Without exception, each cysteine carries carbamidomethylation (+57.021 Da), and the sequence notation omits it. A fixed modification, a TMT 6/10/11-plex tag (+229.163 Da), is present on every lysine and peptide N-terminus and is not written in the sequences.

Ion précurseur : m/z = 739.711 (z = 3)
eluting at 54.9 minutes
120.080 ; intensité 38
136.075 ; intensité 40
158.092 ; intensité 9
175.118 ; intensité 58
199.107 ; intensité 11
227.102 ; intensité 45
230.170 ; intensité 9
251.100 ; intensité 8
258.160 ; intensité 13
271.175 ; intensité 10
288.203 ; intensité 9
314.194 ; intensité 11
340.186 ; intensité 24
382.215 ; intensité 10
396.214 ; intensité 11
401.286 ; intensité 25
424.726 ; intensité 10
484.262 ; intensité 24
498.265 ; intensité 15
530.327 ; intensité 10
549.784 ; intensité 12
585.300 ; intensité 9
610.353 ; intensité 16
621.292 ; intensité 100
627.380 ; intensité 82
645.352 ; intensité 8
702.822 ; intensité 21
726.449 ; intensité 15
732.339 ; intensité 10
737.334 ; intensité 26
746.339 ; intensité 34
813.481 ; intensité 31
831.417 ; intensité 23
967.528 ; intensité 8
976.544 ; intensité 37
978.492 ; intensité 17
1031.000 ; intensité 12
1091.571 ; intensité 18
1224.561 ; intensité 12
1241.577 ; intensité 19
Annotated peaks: 120.080: imm. F | 136.075: imm. Y | 158.092: y1-NH3 | 175.118: y1 | 199.107: internal PE-CO | 227.102: internal PE | 230.170: tag ion | 251.100: internal YS | 258.160: b2 2+ | 271.175: y2-NH3 | 288.203: y2 | 314.194: y5 2+ | 340.186: internal PEI | 396.214: b4 2+ | 401.286: y3 | 424.726: b5 2+ | 530.327: y4 | 610.353: y5-NH3 | 621.292: b8 2+ | 627.380: y5 | 645.352: b3-NH3 | 702.822: b9 2+ | 726.449: y6 | 737.334: b10-H2O 2+ | 746.339: b10 2+ | 813.481: y7 | 831.417: b5-NH3 | 976.544: y8 | 978.492: b6-NH3 | 1091.571: y9 | 1224.561: b8-NH3 | 1241.577: b8
Best match: ERFEGFMDYSVPEILR
Match confidence: 99%
Modifications: only the fixed ones | Calculated mass: 2216.1139 Da | Intensity explained: 89% | Bonds covered: 12 of 15 | Protein match: ATP-dependent RNA helicase DHX29 (DHX29, Q7Z478) | Protein positions: 997-1012

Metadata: Source species: Homo sapiens. Recorded for this sample: strain: SaOS-2; material: osteosarcoma cells; tmt mix: MST4 overexpression and empty vector control, three replicates each. Proteins were digested with trypsin. The spectra come from Orbitrap Fusion, and fragmentation was by HCD.